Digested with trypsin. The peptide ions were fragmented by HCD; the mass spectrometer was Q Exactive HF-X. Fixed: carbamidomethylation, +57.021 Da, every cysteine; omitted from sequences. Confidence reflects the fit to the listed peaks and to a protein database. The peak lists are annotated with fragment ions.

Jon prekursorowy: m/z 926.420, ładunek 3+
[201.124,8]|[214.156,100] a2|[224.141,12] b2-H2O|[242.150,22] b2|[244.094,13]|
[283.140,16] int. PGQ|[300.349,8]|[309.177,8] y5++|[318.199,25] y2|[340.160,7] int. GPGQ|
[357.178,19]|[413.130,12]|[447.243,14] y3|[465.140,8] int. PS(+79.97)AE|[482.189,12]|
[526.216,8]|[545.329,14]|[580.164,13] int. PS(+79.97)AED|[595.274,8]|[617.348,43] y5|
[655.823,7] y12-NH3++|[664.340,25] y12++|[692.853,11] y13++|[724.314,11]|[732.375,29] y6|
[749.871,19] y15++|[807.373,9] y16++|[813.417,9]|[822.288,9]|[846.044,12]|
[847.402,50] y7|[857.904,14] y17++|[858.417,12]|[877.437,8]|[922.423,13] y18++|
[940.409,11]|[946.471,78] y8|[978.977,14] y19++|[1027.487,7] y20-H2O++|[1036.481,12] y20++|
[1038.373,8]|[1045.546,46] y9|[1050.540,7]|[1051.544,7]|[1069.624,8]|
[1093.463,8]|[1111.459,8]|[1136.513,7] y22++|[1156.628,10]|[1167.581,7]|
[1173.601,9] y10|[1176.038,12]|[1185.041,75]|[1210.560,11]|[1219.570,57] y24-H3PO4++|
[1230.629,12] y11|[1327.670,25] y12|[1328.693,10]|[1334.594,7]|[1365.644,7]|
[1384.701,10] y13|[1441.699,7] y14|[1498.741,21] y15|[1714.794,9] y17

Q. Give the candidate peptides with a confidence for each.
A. {"QIPS(+79.97)AEDLETDGGGPGQVVDDGLEHR(+6.02)": "firm"}

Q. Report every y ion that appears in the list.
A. y2, y3, y5, y6, y7, y8, y9, y10, y11, y12, y13, y14, y15, y16, y17, y18, y19, y20 and y22.

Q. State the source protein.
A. Histone deacetylase 7 (HDAC7, Q8WUI4), residues 402 to 427.

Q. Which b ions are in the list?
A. b2.

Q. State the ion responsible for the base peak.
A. m/z 214.156 is labelled a2, which refers to the first 2 residues (QI), charge 1+, minus CO.